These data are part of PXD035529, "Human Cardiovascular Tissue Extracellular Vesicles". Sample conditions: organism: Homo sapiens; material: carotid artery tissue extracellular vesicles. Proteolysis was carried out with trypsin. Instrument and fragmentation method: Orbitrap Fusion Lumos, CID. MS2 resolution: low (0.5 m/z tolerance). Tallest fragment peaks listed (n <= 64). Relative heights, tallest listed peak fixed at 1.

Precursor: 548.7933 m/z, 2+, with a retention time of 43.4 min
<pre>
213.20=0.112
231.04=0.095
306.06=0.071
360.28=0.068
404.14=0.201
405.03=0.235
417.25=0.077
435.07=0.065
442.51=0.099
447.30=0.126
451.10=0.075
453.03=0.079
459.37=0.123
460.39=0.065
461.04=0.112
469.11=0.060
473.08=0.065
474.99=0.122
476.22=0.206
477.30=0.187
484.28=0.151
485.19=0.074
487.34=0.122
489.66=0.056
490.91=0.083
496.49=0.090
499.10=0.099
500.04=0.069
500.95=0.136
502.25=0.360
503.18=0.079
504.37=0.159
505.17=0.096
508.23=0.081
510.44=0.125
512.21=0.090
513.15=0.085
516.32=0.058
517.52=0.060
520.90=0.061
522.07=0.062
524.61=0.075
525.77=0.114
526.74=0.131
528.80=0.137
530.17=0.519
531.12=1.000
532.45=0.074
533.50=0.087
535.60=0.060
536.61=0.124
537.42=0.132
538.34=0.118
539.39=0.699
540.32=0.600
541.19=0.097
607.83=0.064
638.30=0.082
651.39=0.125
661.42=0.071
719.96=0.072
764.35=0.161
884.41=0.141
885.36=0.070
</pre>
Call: VIFVYAGDGR, 98%
PTMs: none | Chemical formula: C51H77N13O14 | Monoisotopic mass: 1095.5713 Da | Intensity explained: 16% | Cleavages seen: 4 of 9 | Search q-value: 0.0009 | From protein: Ornithine carbamoyltransferase (argF3, A0A4U9QVK7) | Location: 156-165 | Organism: Hathewaya histolytica | Residues whose order the peaks leave open: V1-I2, Y5-A6, G7-R10
Ions assigned: 404.14 = y(4); 638.30 = y(6); 884.41 = y(8); 213.20 = b(2); 360.28 = b(3); 459.37 = b(4); 539.39 = p-H2O^2; 885.36 = y(8)+i